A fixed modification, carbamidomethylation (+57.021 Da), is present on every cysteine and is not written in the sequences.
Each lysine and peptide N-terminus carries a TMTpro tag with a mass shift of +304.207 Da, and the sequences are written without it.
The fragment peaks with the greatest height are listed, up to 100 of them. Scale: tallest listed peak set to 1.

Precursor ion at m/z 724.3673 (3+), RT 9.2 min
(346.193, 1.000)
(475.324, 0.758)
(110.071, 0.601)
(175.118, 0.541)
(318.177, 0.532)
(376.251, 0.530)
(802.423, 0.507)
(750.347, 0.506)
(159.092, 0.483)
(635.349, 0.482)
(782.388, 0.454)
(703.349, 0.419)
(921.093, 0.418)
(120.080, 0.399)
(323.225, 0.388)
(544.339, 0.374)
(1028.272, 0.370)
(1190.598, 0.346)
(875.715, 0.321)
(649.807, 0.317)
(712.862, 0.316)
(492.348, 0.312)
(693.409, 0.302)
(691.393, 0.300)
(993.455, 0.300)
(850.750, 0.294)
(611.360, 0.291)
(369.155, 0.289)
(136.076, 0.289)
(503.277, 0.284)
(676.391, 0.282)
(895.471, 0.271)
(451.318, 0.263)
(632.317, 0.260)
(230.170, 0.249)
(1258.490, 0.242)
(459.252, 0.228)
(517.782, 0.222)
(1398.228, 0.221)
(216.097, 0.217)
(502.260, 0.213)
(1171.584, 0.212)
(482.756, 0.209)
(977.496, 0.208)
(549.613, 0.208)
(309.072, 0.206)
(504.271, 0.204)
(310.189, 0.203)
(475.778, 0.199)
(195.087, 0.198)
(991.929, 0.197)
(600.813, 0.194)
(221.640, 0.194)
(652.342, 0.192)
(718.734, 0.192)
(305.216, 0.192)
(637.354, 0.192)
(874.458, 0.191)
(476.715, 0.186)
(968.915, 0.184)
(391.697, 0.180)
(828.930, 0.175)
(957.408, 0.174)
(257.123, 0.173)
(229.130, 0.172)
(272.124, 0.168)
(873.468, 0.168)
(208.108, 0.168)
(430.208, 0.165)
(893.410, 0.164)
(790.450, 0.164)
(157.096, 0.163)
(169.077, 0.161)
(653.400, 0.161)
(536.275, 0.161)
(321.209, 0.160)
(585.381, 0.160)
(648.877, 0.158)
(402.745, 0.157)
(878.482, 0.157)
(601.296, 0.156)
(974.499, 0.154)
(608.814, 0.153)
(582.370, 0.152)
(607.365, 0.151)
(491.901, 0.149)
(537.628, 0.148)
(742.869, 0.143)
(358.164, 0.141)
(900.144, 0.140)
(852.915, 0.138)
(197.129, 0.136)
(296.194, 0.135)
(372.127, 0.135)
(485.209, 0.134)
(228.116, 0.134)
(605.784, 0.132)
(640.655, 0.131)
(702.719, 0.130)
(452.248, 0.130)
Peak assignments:
- y1, 175.12
- y4, 503.28
- y5, 632.32
- y6, 703.35
- y7, 802.42
- y8, 873.47
- y9, 974.50
- b1, 376.25
- b2, 475.32
- b3, 635.35
- b4, 782.39
- b5, 895.47
- y2-NH3, 229.13
- y3-NH3++, 208.11
- y11-H2O, 1171.58
- a3, 607.37
- int. AEA, 272.12
- Imm-W, 159.09
- whole tag, 305.22
First choice: AVCM[Oxidation]LSNTTAVAEAWAR
Reliability: very strong, 99%
Elemental formula: C86[13C]7H152N24[15N]2O29S2
Monoisotopic mass: 2170.0835 Da
Mass error: -1.6 ppm
Explained intensity: 25%
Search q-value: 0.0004
Source protein: Tubulin alpha-1C chain (TUBA1C, Q9BQE3)
Position in protein: 374-390
Protein's organism: Homo sapiens
Measured neutral mass: 2170.080 Da
Order taken from the database: S6-T8, A14-A16

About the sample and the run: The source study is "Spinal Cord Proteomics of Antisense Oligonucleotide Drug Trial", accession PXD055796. Species sampled: Homo sapiens. The sample: run type: fraction series; material: spinal cord tissue; extract: high-pH reversed-phase peptide fraction; fraction: 86. Enzyme: trypsin. MS/MS on Orbitrap Astral, fragmentation by HCD.